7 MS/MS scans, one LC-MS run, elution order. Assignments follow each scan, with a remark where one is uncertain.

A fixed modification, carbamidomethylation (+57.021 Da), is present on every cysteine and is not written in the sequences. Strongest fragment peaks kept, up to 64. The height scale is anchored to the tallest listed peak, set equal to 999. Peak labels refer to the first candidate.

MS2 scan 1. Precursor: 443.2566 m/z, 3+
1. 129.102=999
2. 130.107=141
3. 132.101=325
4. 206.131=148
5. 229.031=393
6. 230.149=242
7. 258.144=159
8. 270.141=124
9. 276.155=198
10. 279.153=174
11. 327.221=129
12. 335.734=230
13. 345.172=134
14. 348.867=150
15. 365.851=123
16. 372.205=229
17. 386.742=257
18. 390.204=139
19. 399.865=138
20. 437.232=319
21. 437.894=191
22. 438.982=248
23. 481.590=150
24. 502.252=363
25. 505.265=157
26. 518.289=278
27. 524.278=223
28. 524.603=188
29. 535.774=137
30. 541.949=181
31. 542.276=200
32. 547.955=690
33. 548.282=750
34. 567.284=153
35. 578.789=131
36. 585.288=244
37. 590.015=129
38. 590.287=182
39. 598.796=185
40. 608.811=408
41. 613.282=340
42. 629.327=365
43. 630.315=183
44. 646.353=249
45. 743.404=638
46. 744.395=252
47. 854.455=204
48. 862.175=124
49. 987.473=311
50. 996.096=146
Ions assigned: y2 276.16 | y4 502.25 | y5 630.32 | y6 743.40 | y6++ 372.21 | b2++ 129.10 | y2-H2O 258.14 | y5-NH3 613.28 | b9-NH3++ 518.29
Suggested sequence: KKTQVLQPEEK
Estimated confidence: 90%
Modifications: none
Molecular formula: C58H102N16O19
Bond coverage: 5 of 10
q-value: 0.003
Species: Homo sapiens

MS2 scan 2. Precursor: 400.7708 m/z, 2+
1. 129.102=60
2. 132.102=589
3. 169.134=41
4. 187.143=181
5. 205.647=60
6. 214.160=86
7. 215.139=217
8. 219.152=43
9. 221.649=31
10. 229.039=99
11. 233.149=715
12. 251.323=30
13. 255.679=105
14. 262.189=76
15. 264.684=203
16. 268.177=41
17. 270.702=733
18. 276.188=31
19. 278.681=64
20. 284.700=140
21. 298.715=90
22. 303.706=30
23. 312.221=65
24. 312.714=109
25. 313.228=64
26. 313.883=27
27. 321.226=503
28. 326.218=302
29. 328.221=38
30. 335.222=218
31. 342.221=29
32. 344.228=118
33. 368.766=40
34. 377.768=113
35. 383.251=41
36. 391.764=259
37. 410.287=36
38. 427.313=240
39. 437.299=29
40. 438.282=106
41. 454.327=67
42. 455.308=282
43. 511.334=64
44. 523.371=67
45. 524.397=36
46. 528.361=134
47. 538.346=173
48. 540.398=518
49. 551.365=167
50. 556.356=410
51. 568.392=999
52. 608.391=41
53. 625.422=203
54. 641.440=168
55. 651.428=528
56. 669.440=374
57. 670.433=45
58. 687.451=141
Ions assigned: y1 132.10 | y2 233.15 | b3 342.22 | b4 455.31 | b5 568.39 | b5++ 284.70 | b6 669.44 | b6++ 335.22 | y2-H2O 215.14 | y3-H2O 328.22 | b2-NH3 268.18 | b4-H2O 437.30 | b4-NH3 438.28 | b4-H2O++ 219.15 | b5-NH3 551.37 | b5-NH3++ 276.19 | b6-H2O 651.43 | b6-H2O++ 326.22 | a4 427.31 | a5 540.40 | a6 641.44 | parent-H2O++ 391.76
Suggested sequence: KRGILTL
Estimated confidence: 60%
Alternatives: KRVALTI 5%
The evidence is split between these peptides.

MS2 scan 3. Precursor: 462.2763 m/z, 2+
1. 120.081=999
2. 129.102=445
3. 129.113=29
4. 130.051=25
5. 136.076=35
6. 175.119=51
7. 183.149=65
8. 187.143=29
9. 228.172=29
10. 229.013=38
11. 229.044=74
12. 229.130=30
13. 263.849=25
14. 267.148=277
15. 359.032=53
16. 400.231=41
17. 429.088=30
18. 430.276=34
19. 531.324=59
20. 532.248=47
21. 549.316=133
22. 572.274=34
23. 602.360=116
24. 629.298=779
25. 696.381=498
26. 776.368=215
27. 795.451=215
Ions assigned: y1 175.12 | y5 549.32 | y6 696.38 | y7 795.45 | b2 228.17 | y2-NH3 229.13 | imm. F 120.08 | imm. R 129.11
Suggested sequence: KVFGFVAR
Estimated confidence: 90%
Modifications: none
Molecular formula: C45H70N12O9
Bond coverage: 4 of 7
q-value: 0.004
Species: Homo sapiens

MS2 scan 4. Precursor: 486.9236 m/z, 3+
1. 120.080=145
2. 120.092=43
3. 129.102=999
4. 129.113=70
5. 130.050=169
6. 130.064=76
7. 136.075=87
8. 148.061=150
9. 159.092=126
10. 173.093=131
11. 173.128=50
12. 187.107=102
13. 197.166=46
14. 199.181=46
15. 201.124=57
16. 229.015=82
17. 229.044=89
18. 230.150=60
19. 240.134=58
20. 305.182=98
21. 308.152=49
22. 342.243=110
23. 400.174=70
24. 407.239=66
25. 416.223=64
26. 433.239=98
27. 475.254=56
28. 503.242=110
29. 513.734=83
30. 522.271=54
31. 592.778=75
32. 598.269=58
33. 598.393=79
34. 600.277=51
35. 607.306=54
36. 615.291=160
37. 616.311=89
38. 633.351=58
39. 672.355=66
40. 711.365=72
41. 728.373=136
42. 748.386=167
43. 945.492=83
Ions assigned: y2 187.11 | b5 615.29 | b5++ 308.15 | b6 728.37 | b9++ 522.27 | b12++ 672.36 | b5-NH3 598.27 | imm. F 120.08
Suggested sequence: KSFDHLISDTKAP
Estimated confidence: 90%
Modifications: none
Molecular formula: C65H103N17O21
Bond coverage: 5 of 12
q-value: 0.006
Species: Homo sapiens

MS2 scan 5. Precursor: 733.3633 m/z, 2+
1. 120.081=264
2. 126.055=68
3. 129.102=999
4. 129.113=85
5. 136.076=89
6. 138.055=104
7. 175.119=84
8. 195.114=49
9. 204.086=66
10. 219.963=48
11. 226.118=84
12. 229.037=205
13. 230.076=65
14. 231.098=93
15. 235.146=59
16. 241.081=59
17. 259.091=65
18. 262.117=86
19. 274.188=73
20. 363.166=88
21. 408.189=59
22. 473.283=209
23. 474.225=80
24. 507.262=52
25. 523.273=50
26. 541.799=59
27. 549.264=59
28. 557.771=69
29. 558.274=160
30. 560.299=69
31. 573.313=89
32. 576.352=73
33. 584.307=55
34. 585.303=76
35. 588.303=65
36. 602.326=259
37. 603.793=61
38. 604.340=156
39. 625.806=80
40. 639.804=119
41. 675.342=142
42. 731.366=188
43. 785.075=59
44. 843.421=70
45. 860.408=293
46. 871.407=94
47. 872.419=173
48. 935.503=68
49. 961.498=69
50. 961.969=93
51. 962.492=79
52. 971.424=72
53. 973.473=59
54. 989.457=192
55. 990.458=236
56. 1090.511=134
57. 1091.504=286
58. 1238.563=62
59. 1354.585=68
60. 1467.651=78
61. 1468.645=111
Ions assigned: -
Suggested sequence: no reliable match
A peptide near this m/z would explain some peaks: KTFNIKNDFTEEEEAQVR/3 at m/z 733.36, with y1 175.12 | y2 274.19 | y4 473.28 | y5 602.33 | y6 731.37 | y7 860.41 | y8 989.46

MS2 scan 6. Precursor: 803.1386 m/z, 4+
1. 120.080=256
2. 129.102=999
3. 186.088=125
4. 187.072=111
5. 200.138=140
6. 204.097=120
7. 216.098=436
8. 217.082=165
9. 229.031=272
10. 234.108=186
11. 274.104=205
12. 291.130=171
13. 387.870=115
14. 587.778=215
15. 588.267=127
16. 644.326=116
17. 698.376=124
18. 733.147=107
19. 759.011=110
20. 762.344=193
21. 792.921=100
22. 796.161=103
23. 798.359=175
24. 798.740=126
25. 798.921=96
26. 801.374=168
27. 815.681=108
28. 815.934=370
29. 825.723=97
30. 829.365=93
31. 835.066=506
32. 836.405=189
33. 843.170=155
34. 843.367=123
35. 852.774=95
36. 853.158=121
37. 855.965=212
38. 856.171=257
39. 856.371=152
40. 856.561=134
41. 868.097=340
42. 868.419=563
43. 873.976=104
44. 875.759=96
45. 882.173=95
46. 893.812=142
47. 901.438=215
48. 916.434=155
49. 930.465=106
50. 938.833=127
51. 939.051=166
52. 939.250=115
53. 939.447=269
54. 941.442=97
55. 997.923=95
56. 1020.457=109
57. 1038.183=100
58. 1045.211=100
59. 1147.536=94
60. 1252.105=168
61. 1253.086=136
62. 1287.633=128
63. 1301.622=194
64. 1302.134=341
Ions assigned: -
Suggested sequence: none found

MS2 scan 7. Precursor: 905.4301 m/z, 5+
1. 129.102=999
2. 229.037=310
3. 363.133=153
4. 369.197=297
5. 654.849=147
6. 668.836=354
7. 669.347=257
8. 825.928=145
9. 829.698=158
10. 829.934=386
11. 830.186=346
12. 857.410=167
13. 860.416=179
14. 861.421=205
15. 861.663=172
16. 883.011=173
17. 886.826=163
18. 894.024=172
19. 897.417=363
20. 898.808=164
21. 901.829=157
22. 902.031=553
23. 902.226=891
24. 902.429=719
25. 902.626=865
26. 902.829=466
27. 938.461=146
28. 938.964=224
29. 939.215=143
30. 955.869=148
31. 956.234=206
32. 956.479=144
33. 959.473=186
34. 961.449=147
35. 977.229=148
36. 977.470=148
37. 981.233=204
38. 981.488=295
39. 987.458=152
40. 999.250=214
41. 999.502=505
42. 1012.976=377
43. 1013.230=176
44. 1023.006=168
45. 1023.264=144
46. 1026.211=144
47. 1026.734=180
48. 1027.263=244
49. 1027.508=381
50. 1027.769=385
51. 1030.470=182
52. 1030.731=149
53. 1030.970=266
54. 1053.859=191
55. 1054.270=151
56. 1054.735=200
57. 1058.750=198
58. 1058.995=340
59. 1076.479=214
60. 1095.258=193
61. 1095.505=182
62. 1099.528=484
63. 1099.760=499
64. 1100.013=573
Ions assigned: -
Suggested sequence: none found

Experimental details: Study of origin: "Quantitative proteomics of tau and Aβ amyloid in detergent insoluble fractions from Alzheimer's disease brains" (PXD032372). Species sampled: Homo sapiens. The sample: material: frontal cortex; clinical group: Alzheimer's disease. The protease here was Lys-N. The instrument in this experiment was Orbitrap Eclipse; ions were fragmented by HCD.